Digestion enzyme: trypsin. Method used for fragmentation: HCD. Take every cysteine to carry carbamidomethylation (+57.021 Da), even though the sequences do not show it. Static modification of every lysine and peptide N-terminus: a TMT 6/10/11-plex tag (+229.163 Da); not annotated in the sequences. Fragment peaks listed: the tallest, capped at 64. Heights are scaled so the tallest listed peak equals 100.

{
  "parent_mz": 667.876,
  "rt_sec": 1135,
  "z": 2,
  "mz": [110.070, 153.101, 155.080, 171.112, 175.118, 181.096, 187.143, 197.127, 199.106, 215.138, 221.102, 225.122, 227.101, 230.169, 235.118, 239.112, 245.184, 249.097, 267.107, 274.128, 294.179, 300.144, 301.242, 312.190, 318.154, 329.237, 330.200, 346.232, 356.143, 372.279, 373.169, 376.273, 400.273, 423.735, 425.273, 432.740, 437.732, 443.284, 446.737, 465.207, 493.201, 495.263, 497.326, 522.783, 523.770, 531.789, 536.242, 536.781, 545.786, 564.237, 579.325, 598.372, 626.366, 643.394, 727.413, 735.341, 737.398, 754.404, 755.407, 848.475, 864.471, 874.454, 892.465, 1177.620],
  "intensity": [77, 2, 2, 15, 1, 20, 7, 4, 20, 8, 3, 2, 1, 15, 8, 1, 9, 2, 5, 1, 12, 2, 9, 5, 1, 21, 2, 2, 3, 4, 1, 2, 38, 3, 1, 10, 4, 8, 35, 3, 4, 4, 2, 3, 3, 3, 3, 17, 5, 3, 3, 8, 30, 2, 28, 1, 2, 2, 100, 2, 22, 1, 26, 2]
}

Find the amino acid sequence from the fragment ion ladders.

Given a precursor m/z of 667.876 and a charge of 2+, the neutral mass equals 1333.737 Da.

y ladder as read from the C-terminus, with water plus a proton (19.018) as the base:
y2 245.184: +226.166 = a mass that would fit L/I + L/I
y3 346.232: +101.048 = T
y4 443.284: +97.052 = P
Going from the last y ion to the whole peptide (MH+): 891.46 = a gap, not read here

For the b series, read from the N-terminus and start from a proton (1.007):
b1 329.237: +328.230 = V with the terminal +229.16
b2 400.273: +71.036 = A
b3 497.326: +97.053 = P
b4 626.366: +129.040 = E
b5 755.407: +129.041 = E
b6 892.465: +137.058 = H

The steps fix VAPEEHPT<226.166>, where a mass stands for residues that they leave open.

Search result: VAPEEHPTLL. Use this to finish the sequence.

226.166 Da is LL, whose residues add up to 226.168.
Calculated mass 1333.744 Da; observed 1333.737 Da.

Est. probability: 99%
Assigned peaks: 755.407 [b5]; 110.070 [H immonium]; 400.273 [b2]; 446.737 [b6 2+]; 626.366 [b4]; 727.413 [a5]; 892.465 [b6]; 864.471 [a6]; 329.237 [b1]; 199.106 [internal PT]; 181.096 [internal PT-H2O]; 536.781 [b8-H2O 2+]; 230.169 [intact tag]; 171.112 [internal PT-CO]; 294.179 [internal PTL-H2O]; 301.242 [a1]; 245.184 [y2]; 443.284 [y4]; 235.118 [internal HP]; 598.372 [a4]; 215.138 [internal TL]; 187.143 [internal TL-CO]; 267.107 [internal EH]; 312.190 [internal PTL]; 545.786 [b8 2+]; 495.263 [b7 2+]; 493.201 [internal PEEH]; 372.279 [a2]; 437.732 [b6-H2O 2+]; 197.127 [internal TL-H2O]; 465.207 [internal EHPT]; 356.143 [internal PEE]; 249.097 [internal EH-H2O]; 737.398 [b5-H2O]; 497.326 [b3]; 346.232 [y3]; 227.101 [internal PE]; 425.273 [y4-H2O]; 874.454 [b6-H2O]; 239.112 [internal EH-CO]